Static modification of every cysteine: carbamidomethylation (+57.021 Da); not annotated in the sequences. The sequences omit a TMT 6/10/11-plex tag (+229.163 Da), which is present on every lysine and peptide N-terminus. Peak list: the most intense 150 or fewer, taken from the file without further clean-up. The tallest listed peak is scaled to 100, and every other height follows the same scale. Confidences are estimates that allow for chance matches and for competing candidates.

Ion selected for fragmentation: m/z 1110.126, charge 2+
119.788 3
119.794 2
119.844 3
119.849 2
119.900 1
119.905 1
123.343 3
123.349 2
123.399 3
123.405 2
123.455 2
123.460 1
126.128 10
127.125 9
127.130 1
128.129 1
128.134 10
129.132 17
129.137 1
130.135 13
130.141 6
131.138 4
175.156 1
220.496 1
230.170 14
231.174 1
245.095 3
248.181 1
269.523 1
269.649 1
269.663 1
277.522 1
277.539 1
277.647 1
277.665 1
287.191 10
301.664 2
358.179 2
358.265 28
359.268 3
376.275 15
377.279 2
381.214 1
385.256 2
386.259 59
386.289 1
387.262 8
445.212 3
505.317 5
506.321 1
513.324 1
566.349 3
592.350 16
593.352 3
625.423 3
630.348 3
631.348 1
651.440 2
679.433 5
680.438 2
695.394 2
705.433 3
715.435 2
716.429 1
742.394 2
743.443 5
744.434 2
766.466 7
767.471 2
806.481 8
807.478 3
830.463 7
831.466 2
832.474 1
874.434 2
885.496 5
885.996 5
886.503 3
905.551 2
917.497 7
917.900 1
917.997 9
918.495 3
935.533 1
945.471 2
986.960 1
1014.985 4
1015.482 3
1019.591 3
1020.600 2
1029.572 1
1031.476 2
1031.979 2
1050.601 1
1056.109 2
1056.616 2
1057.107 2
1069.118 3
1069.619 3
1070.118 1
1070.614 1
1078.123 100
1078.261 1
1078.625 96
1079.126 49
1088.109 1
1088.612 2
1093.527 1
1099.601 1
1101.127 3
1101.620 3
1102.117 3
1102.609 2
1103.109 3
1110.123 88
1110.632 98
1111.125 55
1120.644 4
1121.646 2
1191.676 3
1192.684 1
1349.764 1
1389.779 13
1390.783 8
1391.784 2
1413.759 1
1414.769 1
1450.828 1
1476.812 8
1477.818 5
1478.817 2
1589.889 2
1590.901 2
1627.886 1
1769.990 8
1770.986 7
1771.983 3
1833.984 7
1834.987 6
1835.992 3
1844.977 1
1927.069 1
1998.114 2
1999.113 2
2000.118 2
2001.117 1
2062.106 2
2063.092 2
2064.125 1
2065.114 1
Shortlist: {"GVPM[Oxidation]ISPTATNVTISEK": "99%"}
Elemental formula: C91[13C]8H169N21[15N]2O31S | Matched intensity: 88% | Bonds covered: 14 of 16 | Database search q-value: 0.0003 | Stretches of unproven order: P3-M4, P7-T8
Ion assignments:
* 1078.123 = parent-CH4SO^2+
* 1110.632 = parent^2+ isotope
* 1078.625 = parent-CH4SO^2+ isotope
* 1110.123 = parent^2+
* 386.259 = b2
* 1111.125 = parent^2+ 2nd isotope
* 1079.126 = parent-CH4SO^2+ 2nd isotope
* 358.265 = a2
* 129.132 = reporter
* 592.350 = y3
* 376.275 = y1
* 230.170 = tag ion
* 130.135 = reporter
* 1389.779 = y11
* 128.134 = reporter
* 287.191 = b1
* 126.128 = reporter
* 127.125 = reporter
* 917.997 = y15^2+ isotope
* 1769.990 = y15-CH4SO
* 806.481 = y5
* 1476.812 = y12
* 387.262 = b2 isotope
* 1390.783 = y11 isotope
* 830.463 = b6
* 766.466 = b6-CH4SO
* 917.497 = y15^2+
* 1770.986 = y15-CH4SO isotope
* 1833.984 = y15
* 130.141 = reporter
* 1834.987 = y15 isotope
* 679.433 = b5-CH4SO
* 885.996 = y15-CH4SO^2+ isotope
* 505.317 = y2
* 885.496 = y15-CH4SO^2+
* 1477.818 = y12 isotope
* 131.138 = reporter
* 1120.644 = y8
* 593.352 = y3 isotope
* 566.349 = b4-CH4SO
* 705.433 = y4
* 918.495 = y15^2+ 2nd isotope
* 1835.992 = y15 2nd isotope
* 630.348 = b4
* 359.268 = a2 isotope
* 445.212 = internal PM[Oxidation]IS
* 245.095 = internal PM[Oxidation]
* 1191.676 = y9
* 807.478 = y5 isotope
* 1019.591 = y7
* 1771.983 = y15-CH4SO 2nd isotope
* 886.503 = y15-CH4SO^2+ 2nd isotope
* 1589.889 = y13
* 1391.784 = y11 2nd isotope
* 905.551 = y6
* 695.394 = y11^2+
* 1121.646 = y8 isotope
* 680.438 = b5-CH4SO isotope
* 831.466 = b6 isotope
* 767.471 = b6-CH4SO isotope
* 1478.817 = y12 2nd isotope
* 358.179 = internal PM[Oxidation]I
* 1020.600 = y7 isotope
* 377.279 = y1 isotope
* 1590.901 = y13 isotope
* 1413.759 = b12
* 1192.684 = y9 isotope
* 1099.601 = b9
* 128.129 = reporter
* 506.321 = y2 isotope
* 1627.886 = b14
* 129.137 = reporter
* 1414.769 = b12 isotope
* 127.130 = reporter
* 1349.764 = b12-CH4SO
* 231.174 = tag ion isotope
* 631.348 = b4 isotope
* 832.474 = b6 2nd isotope

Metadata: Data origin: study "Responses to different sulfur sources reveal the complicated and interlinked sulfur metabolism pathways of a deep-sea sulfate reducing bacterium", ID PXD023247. Sample from Oceanidesulfovibrio marinus. Experimental condition: run type: fraction series; strain: CS1; material: cells. The proteins were cleaved with trypsin. Tandem mass spectra were obtained on Q Exactive Plus by means of HCD fragmentation.